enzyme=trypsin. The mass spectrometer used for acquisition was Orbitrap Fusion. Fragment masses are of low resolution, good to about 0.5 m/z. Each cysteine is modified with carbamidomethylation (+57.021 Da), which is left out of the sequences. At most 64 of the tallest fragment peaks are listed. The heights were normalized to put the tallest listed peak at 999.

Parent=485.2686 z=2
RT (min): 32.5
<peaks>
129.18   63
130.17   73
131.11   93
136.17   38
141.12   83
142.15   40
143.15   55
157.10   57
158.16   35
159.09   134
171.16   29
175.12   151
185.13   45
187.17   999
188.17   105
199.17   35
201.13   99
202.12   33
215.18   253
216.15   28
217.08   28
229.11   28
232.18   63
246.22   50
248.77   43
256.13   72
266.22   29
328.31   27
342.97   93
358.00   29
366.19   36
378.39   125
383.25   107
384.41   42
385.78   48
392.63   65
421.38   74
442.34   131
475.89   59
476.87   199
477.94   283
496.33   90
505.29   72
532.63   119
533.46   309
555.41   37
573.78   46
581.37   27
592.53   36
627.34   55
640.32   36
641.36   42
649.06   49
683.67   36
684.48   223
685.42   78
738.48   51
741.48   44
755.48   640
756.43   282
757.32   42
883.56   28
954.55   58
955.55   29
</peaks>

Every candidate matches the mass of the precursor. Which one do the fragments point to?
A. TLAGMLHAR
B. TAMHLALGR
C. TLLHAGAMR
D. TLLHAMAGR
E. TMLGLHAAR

A; TLAGMLHAR.

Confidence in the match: 99%
Labelled peaks:
157.10	y1-H2O
175.12	y1
187.17	a2
215.18	b2
229.11	y2-NH3
246.22	y2
248.77	y4++
342.97	y6++
366.19	y3-NH3
378.39	y7++
383.25	y3
496.33	y4
627.34	y5
684.48	y6
685.42	y6 isotope
738.48	y7-NH3
755.48	y7
756.43	y7 isotope